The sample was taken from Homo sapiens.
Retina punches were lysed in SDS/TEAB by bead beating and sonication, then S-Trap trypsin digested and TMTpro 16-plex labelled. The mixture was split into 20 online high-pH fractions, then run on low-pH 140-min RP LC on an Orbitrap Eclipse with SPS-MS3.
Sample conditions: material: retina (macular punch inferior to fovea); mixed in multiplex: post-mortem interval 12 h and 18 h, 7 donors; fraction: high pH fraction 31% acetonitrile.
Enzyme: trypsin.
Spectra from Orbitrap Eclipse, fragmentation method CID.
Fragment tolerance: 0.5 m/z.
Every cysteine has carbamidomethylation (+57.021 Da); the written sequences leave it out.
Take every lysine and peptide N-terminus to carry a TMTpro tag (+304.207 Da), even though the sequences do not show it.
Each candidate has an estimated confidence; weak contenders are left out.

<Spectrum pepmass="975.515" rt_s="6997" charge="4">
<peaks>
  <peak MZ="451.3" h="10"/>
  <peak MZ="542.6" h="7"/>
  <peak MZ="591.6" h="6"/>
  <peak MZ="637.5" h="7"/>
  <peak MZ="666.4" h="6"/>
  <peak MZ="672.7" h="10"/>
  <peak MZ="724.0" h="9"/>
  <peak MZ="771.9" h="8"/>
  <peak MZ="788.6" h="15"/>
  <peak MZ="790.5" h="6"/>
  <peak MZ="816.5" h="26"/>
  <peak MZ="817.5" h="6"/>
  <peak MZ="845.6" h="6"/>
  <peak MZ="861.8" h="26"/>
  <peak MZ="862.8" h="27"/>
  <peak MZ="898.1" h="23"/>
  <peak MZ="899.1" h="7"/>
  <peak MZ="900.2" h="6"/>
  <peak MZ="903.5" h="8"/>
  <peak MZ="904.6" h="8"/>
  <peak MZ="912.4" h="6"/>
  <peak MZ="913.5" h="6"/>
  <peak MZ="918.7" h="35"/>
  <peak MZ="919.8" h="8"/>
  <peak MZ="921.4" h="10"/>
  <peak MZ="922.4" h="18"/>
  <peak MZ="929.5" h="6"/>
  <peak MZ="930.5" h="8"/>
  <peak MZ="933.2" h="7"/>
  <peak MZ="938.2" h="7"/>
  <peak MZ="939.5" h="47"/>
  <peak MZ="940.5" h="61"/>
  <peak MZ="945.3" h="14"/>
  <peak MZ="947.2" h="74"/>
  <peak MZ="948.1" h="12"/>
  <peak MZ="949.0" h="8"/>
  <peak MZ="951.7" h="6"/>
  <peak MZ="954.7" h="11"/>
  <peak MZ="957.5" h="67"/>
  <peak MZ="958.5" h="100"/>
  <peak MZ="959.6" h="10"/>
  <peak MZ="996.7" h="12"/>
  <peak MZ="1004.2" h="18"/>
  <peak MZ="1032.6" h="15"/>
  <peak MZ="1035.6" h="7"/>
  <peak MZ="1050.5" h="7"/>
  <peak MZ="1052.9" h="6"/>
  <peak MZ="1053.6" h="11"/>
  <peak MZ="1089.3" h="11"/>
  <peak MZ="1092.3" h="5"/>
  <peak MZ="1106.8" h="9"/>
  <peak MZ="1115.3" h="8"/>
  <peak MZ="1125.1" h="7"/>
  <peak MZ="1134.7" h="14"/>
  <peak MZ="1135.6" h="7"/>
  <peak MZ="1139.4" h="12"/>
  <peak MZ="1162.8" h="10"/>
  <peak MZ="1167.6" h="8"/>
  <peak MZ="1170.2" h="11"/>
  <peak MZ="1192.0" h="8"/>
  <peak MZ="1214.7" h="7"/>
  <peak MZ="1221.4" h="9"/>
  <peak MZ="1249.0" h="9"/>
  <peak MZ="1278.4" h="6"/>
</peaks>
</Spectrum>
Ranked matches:
1) QSAAIGALQEASEAYLVGLFEDTNLCAIHAK (90%)
Elemental formula: C160[13C]14H278N40[15N]4O54S
Cleavages seen: 13 of 30
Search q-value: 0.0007
Source protein: Histone H3.3 (H3-3A, P84243)
Protein positions: 86-116
Taxon: Homo sapiens
Measured neutral mass: 3898.031 Da
Specificity: one end was not made by the enzyme
What each peak is: y1 (451.3), y9(2+) (666.4), y10(2+) (724.0), y11(2+) (788.6), b15(2+) (898.1), b7 (903.5), y13(2+) (918.7), y14(2+) (947.2), b16(2+) (954.7), y15(2+) (996.7), b17(2+) (1004.2), b18(2+) (1032.6), b19(2+) (1089.3), y17(2+) (1134.7), b20(2+) (1162.8), y18(2+) (1170.2), y20(2+) (1278.4)